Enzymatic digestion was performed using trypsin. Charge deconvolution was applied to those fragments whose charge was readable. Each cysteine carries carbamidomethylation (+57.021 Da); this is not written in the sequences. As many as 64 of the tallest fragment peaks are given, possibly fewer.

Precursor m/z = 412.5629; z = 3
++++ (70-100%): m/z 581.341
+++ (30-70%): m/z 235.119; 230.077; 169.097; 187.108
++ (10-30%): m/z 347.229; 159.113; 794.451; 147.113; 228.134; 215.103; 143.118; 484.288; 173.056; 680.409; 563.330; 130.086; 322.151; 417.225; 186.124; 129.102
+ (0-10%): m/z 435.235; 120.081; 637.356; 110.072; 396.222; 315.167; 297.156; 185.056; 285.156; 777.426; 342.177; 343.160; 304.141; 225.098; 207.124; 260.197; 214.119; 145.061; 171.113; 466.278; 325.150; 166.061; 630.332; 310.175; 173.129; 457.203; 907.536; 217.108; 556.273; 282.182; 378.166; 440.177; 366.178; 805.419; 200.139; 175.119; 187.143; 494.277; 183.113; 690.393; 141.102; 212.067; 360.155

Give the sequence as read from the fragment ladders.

The precursor ion at m/z 412.5629 carries charge 3+, so its neutral mass is 1234.667 Da.

y series, reading in from the C-terminus, initial value water plus a proton (19.018):
y1 147.113: +128.095 = K
y2 260.197: +113.084 = L/I
y3 347.229: +87.032 = S
y4 484.288: +137.059 = H
y5 581.341: +97.053 = P
y6 680.409: +99.068 = V
y7 794.451: +114.042 = N
y8 907.536: +113.085 = L/I
Beyond the last y ion, up to the whole peptide (MH+): 328.14 = an unresolved gap

In the b series, reading runs from the N-terminus and begins at a proton (1.007):
b2 215.103: +214.096 = possibly D + V
b ion 556.273: +341.170 = an unresolved gap

The complement of y 907.536 lies 114.04 from b 215.103: tentatively N, or G + G

Sequence with mass gaps: {214.096}{114.04}LNVPHSLK. Mass does not tell L from I, so L stands for either.

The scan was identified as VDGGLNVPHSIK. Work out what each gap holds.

214.096 Da is VD, whose residues add up to 214.095.
114.04 Da is GG, whose residues add up to 114.043.
Calculated mass 1234.667 Da; observed 1234.667 Da.

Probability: 99%
Identified fragments: imm. H 110.072, y1-H2O 129.102, y1-NH3 130.086, internal-GL-CO 143.118, internal-DG-CO 145.061, y1 147.113, internal-GL 171.113, internal-DG 173.056, internal-NV-CO 186.124, a2 187.108, internal-LN-CO 200.139, internal-PH-CO 207.124, internal-NV 214.119, b2 215.103, internal-HS 225.098, internal-LN 228.134, internal-DGG 230.077, internal-PH 235.119, y2 260.197, internal-GLN 285.156, internal-PHS-H2O 304.141, internal-PHS 322.151, internal-GGLN 342.177, internal-DGGL 343.160, y3 347.229, internal-PHSI 435.235, y4-H2O 466.278, y4 484.288, b6 556.273, y5-H2O 563.330, y5 581.341, y6 680.409, y7-NH3 777.426, y7 794.451, y8 907.536